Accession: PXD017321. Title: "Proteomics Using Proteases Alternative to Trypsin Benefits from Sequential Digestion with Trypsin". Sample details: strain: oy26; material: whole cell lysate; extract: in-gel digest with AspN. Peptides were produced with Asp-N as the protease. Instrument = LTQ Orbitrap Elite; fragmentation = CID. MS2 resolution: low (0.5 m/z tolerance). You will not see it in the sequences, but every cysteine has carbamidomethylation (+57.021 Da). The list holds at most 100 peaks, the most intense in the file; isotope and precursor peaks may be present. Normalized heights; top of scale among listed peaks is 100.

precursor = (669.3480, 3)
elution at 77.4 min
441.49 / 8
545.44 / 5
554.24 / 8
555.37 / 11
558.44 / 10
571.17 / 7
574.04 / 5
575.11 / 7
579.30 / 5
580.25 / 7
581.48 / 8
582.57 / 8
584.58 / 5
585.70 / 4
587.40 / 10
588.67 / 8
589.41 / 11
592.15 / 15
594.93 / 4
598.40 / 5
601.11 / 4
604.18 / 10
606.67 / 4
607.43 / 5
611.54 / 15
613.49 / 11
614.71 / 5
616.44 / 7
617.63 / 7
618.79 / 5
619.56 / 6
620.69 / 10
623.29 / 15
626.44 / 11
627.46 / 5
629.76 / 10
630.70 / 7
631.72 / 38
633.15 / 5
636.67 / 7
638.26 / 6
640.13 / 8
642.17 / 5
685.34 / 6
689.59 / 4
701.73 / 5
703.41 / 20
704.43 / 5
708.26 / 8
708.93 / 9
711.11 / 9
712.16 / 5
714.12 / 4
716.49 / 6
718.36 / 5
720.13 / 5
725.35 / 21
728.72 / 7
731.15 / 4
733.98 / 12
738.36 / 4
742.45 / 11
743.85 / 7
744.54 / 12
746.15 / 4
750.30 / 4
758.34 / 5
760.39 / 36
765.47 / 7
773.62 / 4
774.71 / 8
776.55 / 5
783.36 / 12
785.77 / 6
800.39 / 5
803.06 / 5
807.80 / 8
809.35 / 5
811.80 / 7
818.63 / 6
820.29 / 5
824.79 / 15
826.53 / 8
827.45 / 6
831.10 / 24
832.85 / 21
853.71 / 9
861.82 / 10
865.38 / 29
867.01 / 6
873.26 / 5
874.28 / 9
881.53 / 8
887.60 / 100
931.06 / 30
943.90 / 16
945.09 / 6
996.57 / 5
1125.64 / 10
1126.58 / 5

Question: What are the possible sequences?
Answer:
1. DRCLASPPVEHWAKVLQ | 99%

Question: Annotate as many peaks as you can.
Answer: y9^2 555.37; y5 558.44; y10^2 604.18; b11^2 631.72; b6 703.41; b6 13C 704.43; y6 744.54; b13^2 760.39; b7-17 783.36; b7 800.39; b14^2 824.79; b15^2 874.28; y7 881.53; b9 996.57; b10 1125.64; b10 13C 1126.58

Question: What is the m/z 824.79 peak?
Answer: The identity of the m/z 824.79 peak is b14^2: the first 14 residues (DRCLASPPVEHWAK), charge 2+.

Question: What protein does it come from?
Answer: Putative alpha,alpha-trehalose-phosphate synthase [UDP-forming] 106 kDa subunit (SPAC2E11.16c, O14081), residues 434 to 450.